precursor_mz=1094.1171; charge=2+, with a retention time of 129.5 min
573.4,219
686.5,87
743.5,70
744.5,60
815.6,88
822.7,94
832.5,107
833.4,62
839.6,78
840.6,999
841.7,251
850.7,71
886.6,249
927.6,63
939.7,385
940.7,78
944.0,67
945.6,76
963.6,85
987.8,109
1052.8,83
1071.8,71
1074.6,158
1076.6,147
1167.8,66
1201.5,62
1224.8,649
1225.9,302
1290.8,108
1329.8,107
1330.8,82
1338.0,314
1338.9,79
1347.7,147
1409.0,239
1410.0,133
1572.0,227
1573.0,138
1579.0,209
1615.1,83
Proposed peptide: TSISNIYAIGDIVPGLPLAHK(+8) - very high
Mass error: +0.3 ppm
Intensity explained: 76%
Bond coverage: 11 of 20
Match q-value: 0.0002
Measured neutral mass: 2186.220 Da
Residues whose order the peaks leave open: T1-I6, P17-K21
Fragment assignments:
573.4,y(5)
686.5,y(6)
743.5,y(7)
822.7,y(8)-H2O or a(8)
832.5,b(8)-H2O
840.6,y(8)
841.7,y(8) isotope
850.7,b(8)
939.7,y(9)
940.7,y(9) isotope
945.6,b(9)-H2O
963.6,b(9)
1052.8,y(10)
1167.8,y(11)
1224.8,y(12)
1225.9,y(12) isotope
1329.8,b(13)-H2O
1338.0,y(13)
1338.9,y(13) isotope
1347.7,b(13)
1409.0,y(14)
1410.0,y(14) isotope
1572.0,y(15)
1573.0,y(15) isotope
1615.1,b(16)

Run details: Biological source: Staphylococcus aureus subsp. aureus str. Newman. The protease used was trypsin. Ion dissociation was performed by CID. Fragment tolerance: 0.5 m/z.